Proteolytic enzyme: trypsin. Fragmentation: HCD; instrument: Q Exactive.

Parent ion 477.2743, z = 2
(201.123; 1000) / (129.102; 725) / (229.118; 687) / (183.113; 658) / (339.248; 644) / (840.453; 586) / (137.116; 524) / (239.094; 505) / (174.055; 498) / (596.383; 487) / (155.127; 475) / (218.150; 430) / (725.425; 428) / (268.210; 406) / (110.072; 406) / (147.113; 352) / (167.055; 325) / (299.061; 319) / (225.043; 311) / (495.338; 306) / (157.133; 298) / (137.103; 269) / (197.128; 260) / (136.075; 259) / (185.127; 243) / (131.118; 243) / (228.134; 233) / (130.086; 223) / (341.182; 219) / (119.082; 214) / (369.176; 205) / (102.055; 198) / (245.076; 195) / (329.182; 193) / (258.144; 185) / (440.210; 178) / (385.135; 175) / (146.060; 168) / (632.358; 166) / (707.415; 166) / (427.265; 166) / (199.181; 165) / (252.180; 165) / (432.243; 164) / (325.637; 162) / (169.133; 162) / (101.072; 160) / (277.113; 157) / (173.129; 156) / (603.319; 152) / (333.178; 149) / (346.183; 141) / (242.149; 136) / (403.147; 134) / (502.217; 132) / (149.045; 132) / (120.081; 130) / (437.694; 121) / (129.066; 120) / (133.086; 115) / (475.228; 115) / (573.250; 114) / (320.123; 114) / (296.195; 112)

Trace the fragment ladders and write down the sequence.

Taking the precursor at m/z 477.2743 with its charge of 2+, we get a neutral mass of 952.534 Da.

y series, read from the C-terminus, starting from water plus a proton (19.018):
y1 155.127: +136.109 = K(+8.01)
y2 268.210: +113.083 = L/I
y3 339.248: +71.038 = A
y? 495.338: +156.090 = a gap that may be R, or G + V (this step gives no order)
y? 596.383: +101.045 = T
y? 725.425: +129.042 = E
y? 840.453: +115.028 = D
MH+ minus the last y ion: 113.09 = L/I

What the steps support is LDET{156.090}ALK[Label:13C(6)15N(2)]; they leave the rest open. Each L may be isoleucine.

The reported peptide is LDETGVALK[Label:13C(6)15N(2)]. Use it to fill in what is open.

156.090: GV, 156.090 by calculation
Whole peptide: calculated 952.532 Da, measured 952.534.

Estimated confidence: 0.99
What each peak is: 102.055 = E immonium, 137.116 = y1-18, 155.127 = y1, 201.123 = a2, 228.134 = int(GVA), 229.118 = b2, 258.144 = int(TGV), 268.210 = y2, 329.182 = int(TGVA), 339.248 = y3, 403.147 = int(DETG), 495.338 = y5, 596.383 = y6, 707.415 = y7-18, 725.425 = y7, 840.453 = y8